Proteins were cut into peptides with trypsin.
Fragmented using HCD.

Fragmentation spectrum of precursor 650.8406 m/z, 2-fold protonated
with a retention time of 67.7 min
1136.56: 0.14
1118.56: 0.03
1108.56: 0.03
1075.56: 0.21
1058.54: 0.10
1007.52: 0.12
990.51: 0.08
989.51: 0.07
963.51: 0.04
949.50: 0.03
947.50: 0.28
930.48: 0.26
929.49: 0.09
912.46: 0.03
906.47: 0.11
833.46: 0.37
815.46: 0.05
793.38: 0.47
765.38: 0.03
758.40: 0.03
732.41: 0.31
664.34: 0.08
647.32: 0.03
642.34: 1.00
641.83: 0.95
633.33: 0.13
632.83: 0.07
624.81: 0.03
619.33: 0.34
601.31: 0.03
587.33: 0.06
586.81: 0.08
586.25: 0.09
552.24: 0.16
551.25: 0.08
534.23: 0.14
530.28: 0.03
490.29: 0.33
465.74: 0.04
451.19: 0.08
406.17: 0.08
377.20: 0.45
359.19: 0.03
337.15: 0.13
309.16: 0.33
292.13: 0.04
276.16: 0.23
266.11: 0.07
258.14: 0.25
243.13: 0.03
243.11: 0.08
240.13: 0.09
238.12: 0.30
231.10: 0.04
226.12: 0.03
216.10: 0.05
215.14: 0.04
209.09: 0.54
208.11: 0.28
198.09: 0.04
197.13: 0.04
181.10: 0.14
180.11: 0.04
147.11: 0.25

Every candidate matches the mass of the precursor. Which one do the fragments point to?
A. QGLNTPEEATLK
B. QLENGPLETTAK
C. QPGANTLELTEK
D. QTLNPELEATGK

C, that is, QPGANTLELTEK. The counts of b and y ions that match are 2 for A, 5 for B, 11 for C and 2 for D.

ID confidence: 0.99
Fragment annotation: precursor-H2O++ isotope 642.34 | precursor-H2O++ 641.83 | b2-NH3 209.09 | b8-H2O 793.38 | y3 377.20 | y7 833.46 | y5 619.33 | y4 490.29 | y6 732.41 | b2-H2O 208.11 | y8 947.50 | y8-NH3 930.48 | y1 147.11 | y2-H2O 258.14 | y2 276.16 | y10 1075.56 | b6-NH3 552.24 | b11-H2O 1136.56 | b4-NH3 337.15 | b10-H2O 1007.52 | b9-H2O 906.47 | y10-NH3 1058.54 | y8-H2O 929.49 | b5-NH3 451.19 | internal GAN 243.11 | b6-H2O 551.25 | y11++ 586.81 | b7-H2O 664.34 | b3-NH3 266.11 | internal NT 216.10 | y7-H2O 815.46 | internal TL 215.14 | internal TL-H2O 197.13 | y8-NH3++ 465.74 | internal NT-H2O 198.09 | internal TE 231.10 | y5-H2O 601.31 | internal LE 243.13 | b2 226.12 | y3-H2O 359.19